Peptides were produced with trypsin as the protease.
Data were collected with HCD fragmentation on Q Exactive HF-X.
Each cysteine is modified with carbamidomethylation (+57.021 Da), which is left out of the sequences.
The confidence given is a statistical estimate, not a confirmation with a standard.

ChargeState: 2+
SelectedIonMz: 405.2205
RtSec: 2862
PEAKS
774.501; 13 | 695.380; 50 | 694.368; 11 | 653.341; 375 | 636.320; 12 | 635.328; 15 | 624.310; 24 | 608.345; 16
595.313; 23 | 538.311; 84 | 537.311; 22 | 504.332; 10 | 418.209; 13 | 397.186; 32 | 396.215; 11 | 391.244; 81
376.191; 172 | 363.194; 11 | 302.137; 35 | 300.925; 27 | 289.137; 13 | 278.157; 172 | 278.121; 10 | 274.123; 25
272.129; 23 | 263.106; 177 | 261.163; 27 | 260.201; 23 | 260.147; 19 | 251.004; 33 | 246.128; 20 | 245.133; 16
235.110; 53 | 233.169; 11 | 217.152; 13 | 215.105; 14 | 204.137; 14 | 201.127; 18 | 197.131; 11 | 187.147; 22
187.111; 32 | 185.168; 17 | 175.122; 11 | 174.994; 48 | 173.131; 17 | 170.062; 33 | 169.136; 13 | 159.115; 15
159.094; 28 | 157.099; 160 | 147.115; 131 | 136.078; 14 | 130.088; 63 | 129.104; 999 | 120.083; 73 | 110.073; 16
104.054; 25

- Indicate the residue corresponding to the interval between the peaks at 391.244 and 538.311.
  Spacing 147.067 -> phenylalanine (F), residue mass 147.068.

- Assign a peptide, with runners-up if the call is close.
  GVDFLMK (confidence 98%)

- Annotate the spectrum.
  147.115 y1; 278.157 y2; 391.244 y3; 538.311 y4; 653.341 y5; 157.099 b2; 272.129 b3; 130.088 y1-NH3; 260.147 y2-H2O; 635.328 y5-H2O; 636.320 y5-NH3; 129.104 a2; 396.215 p-H2O(2+); 187.111 VD-CO internal; 215.105 VD internal; 233.169 FL-CO internal; 235.110 DF-CO internal; 245.133 LM internal; 261.163 FL internal; 263.106 DF internal; 376.191 DFL internal; 104.054 M immonium; 120.083 F immonium